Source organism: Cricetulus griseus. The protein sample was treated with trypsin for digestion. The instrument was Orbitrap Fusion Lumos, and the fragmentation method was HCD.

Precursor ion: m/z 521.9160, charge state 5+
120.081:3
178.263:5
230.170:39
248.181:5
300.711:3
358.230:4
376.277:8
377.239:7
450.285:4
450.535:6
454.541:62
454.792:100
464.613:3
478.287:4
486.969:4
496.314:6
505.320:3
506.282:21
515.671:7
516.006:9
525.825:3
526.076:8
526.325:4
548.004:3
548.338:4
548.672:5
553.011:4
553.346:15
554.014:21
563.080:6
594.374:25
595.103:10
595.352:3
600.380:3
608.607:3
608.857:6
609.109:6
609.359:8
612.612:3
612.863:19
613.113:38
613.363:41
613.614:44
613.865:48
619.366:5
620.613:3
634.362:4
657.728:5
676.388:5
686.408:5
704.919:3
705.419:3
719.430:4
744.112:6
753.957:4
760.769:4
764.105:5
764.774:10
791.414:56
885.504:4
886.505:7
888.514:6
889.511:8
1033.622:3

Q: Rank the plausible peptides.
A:
- (+229.16)-FELGDNRK(+229.16)PVK(+229.16)EEK(+229.16)	secure, 99%

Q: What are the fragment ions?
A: {"376.277": "y(1)", "505.320": "y(2)", "634.362": "y(3)", "496.314": "y(4) 2+", "594.374": "y(6) 2+", "515.671": "y(7) 3+", "377.239": "b(1)", "506.282": "b(2)", "619.366": "b(3)", "676.388": "b(4)", "791.414": "b(5)", "478.287": "a(2)", "120.081": "imm. F", "230.170": "whole tag", "516.006": "y(7) 3+ iso1"}

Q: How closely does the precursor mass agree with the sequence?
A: Referenced to the computed m/z of 521.9155, the error is +1.0 ppm.

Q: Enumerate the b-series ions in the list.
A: b1, b2, b3, b4 and b5.

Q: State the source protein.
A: Cyclin-dependent kinase 11B (LOC118237656, A0A9J7F985), residues 243 to 256 (not unique: other genes encoding it, 4).